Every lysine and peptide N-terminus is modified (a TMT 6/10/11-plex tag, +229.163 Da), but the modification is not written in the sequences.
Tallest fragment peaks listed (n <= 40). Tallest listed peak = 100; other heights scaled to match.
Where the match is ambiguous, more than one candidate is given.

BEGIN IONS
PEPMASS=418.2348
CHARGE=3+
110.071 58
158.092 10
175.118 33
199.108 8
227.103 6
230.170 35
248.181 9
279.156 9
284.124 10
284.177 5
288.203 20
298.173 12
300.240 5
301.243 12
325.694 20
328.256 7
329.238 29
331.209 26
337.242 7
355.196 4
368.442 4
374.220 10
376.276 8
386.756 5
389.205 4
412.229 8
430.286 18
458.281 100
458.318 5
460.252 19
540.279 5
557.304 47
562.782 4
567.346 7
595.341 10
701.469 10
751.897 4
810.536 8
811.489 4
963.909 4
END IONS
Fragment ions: 175.118 = y1, 331.209 = y3, 460.252 = y4, 557.304 = y5, 279.156 = y5^2+, 329.238 = b1, 458.281 = b2, 595.341 = b3, 298.173 = b3^2+, 158.092 = y1-NH3, 540.279 = y5-NH3, 389.205 = y7-H2O^2+, 301.243 = a1, 430.286 = a2, 567.346 = a3, 412.229 = precursor-H2O^3+, 199.108 = int. TP, 227.103 = int. PE, 284.124 = int. PEG, 110.071 = immonium H, 230.170 = cleaved tag
Top hit: VEHTPEGVR
Conf.: almost certain
Mods: only the fixed ones; Formula: C51[13C]4H90N15[15N]O17; Theoretical neutral mass: 1251.6774 Da; Precursor error: +4.1 ppm; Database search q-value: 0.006; Protein match: Alpha-1,4 glucan phosphorylase (PYGB, A0A8I3Q024); Position in protein: 207-215; Protein's organism: Canis lupus

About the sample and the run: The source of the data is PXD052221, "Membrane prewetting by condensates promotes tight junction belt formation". Source organism: Canis lupus familiaris. Recorded for this sample: strain: MDCK-II. Proteolytic enzyme: trypsin. Measured on Orbitrap Fusion Lumos.